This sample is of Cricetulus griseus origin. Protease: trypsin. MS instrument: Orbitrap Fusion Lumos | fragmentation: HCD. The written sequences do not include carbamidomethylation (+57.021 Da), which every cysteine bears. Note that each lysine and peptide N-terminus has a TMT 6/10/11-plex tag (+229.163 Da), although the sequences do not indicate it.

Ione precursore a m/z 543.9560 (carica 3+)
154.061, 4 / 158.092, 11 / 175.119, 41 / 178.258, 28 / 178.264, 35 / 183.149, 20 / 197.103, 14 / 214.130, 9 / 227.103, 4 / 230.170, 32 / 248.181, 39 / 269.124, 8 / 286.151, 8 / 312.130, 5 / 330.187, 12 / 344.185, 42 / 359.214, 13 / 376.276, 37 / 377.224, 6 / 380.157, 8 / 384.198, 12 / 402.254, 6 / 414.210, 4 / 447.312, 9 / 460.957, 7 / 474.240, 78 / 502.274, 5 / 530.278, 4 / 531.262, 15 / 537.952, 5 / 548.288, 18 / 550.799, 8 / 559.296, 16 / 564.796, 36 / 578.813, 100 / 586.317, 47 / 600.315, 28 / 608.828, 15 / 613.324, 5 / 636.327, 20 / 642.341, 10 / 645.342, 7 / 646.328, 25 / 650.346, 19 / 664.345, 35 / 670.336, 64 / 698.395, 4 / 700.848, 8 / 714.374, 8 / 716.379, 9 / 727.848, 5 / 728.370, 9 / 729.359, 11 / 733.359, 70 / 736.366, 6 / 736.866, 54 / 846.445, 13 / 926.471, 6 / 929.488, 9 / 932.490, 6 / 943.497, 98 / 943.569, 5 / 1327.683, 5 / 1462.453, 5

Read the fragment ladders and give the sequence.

The precursor is at m/z 543.9560, its charge is 3+, and its neutral mass is 1628.846 Da.

The y-ion series, read from the C-terminus, with a start of 19.018 (water plus a proton):
y1 175.119: +156.101 = R
y ion 502.274: +327.155 = a gap, not read here
y ion 559.296: +57.022 = G
y ion 646.328: +87.032 = S
y ion 733.359: +87.031 = S
y ion 846.445: +113.086 = L/I
y ion 943.497: +97.052 = P
Remainder from the last y ion to MH+: 686.36 = a gap, not read here

b series read N-terminus first; origin at a proton (1.007):
b1 359.214: +358.207 = E with the terminal +229.16
b2 474.240: +115.026 = D
b3 531.262: +57.022 = G
b ion 1327.683: +796.421 = a gap, not read here
What remains between the final b ion and the whole peptide (MH+, less water)? 284.16 = a gap that could be Q + R

b 531.262 plus y 943.497 differs from the neutral mass plus two protons by 156.10 = R
b 1327.683 plus y 502.274 differs from the neutral mass plus two protons by 199.10 = a gap that could be A + Q
b 1327.683 plus y 175.119 differs from the neutral mass plus two protons by 128.06 = Q

These steps get as far as EDGRPLSSG[199.10 Da]QR, leaving the gaps open. L = Leu or Ile.

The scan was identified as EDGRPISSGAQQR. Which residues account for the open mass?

The gap of 199.10 is AQ, calculated 199.096.
Peptide mass: 1628.843 Da (calculated).

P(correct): 0.99
Assignments: [(175.119, "y1"), (502.274, "y4"), (559.296, "y5"), (646.328, "y6"), (733.359, "y7"), (846.445, "y8"), (943.497, "y9"), (578.813, "y11^2+"), (636.327, "y12^2+"), (359.214, "b1"), (474.240, "b2"), (531.262, "b3"), (344.185, "b4^2+"), (564.796, "b9^2+"), (600.315, "b10^2+"), (1327.683, "b11"), (664.345, "b11^2+"), (728.370, "b12^2+"), (158.092, "y1-17"), (286.151, "y2-17"), (414.210, "y3-17"), (926.471, "y9-17"), (670.336, "b4-17"), (384.198, "b5-17^2+"), (537.952, "precursor-18^3+"), (214.130, "GR internal"), (230.170, "cleaved tag")]